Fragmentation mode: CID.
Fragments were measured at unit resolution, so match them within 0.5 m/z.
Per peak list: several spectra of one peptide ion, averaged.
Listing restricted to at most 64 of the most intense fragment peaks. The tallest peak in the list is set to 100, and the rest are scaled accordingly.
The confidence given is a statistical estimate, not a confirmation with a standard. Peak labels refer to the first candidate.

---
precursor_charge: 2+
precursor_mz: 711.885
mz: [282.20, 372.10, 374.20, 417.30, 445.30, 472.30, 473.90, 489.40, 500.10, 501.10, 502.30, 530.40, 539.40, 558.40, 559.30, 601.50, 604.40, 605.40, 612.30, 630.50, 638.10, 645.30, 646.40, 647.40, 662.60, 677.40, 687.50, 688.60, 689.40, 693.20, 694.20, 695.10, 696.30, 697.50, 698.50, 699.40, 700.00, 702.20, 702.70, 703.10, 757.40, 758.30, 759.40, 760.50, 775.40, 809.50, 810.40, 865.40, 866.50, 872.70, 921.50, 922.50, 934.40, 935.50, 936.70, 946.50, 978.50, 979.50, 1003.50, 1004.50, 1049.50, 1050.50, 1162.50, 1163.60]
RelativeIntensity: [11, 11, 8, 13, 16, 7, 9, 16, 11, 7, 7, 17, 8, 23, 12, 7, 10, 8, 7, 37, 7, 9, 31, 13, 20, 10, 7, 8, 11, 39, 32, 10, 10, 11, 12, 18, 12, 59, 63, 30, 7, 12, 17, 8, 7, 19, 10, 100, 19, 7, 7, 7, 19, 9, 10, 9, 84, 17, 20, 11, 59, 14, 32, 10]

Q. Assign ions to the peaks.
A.
ion	m/z
y(4)	489.40
y(5)	604.40
y(7)	865.40
y(8)	978.50
y(9)	1049.50
y(10)	1162.50
y(11)(2+)	630.50
b(3)	374.20
b(4)	445.30
b(5)	558.40
b(8)	934.40
y(4)-NH3	472.30
b(6)-H2O	687.50
a(4)	417.30
a(5)	530.40
parent-H2O(2+)	702.70
y(7) iso1	866.50
b(8) iso1	935.50
y(8) iso1	979.50
y(9) iso1	1050.50

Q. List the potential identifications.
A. YPLALFNDQTLK [0.99]

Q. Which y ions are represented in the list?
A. y4, y5, y7, y8, y9, y10 and y11.

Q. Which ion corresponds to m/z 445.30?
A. m/z 445.30 corresponds to b(4), i.e. the first 4 residues (YPLA), charge 1+.